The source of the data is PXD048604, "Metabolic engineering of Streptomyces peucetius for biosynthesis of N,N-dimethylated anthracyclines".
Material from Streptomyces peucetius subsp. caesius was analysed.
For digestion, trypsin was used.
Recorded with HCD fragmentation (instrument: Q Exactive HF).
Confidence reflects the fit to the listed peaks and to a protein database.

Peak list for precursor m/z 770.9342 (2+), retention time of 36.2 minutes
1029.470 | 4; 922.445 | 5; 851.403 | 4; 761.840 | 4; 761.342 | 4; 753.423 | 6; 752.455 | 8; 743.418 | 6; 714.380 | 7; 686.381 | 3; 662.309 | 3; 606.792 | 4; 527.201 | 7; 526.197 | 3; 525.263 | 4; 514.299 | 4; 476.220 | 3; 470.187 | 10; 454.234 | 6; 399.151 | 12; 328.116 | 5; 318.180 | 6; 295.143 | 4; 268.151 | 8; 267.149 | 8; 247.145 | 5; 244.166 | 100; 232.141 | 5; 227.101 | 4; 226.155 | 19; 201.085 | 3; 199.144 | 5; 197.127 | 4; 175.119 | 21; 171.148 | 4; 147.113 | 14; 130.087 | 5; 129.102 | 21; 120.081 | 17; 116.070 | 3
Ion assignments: 175.119 y1, 752.455 y8, 199.144 b2, 454.234 y5-NH3, 171.148 a2, 120.081 imm. F
Best candidate: VVFTGREPALGPAAR
Confidence: 0.60
Other possibilities: something unlisted (prob. 0.40)
Measured neutral mass: 1539.854 Da